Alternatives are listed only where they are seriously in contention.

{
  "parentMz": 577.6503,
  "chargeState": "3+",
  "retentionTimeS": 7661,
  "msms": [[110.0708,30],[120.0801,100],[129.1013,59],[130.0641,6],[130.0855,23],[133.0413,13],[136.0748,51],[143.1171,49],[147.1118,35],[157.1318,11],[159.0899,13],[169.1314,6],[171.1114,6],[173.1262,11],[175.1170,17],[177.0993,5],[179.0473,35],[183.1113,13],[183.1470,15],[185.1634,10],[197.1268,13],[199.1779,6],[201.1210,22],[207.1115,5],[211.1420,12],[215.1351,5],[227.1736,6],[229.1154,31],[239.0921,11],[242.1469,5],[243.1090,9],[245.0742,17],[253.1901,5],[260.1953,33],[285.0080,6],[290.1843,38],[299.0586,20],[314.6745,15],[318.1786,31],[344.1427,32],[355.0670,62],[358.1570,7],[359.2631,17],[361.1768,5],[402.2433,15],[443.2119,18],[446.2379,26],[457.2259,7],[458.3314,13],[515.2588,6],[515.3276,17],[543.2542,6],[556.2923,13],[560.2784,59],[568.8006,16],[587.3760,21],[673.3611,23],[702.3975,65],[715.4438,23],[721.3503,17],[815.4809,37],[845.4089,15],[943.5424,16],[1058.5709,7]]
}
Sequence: [Carbamidomethyl]-IFQNLDGALDEVVLK (confidence 0.90)
Molecular formula: C78H127N19O25; Calculated monoisotopic mass: 1729.9251 Da; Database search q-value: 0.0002; Protein match: Procollagen-lysine,2-oxoglutarate 5-dioxygenase 1 (PLOD1, Q02809); Protein positions: 206-220; Neutral mass: 1729.929 Da; Order taken from the database: none
Ion assignments: {"120.08": "imm(F)", "702.40": "y6", "129.10": "y1-18", "560.28": "b4", "143.12": "a1", "290.18": "a2", "815.48": "y7", "147.11": "y1", "260.20": "y2", "344.14": "internal DEV", "318.18": "b2", "229.12": "internal LD", "446.24": "b3", "130.09": "y1-17", "673.36": "b5", "201.12": "internal LD-28", "587.38": "y5", "443.21": "internal DEVV", "245.07": "internal DE", "359.26": "y3", "943.54": "y9", "845.41": "b7", "458.33": "y4", "243.11": "internal QN", "358.16": "internal LDE", "1058.57": "y10", "457.23": "internal LDEV", "171.11": "b1", "543.25": "b4-17", "242.15": "internal GAL"}

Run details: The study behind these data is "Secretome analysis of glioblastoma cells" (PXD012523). Source species: Homo sapiens. Recorded for this sample: strain: LN308 glioblastoma cell line; material: conditioned medium (secretome); medium: serum-free DMEM; extract: ethanol-precipitated proteins, tryptic digest. Enzyme used for proteolysis: trypsin. Fragmentation: HCD; instrument: Q Exactive.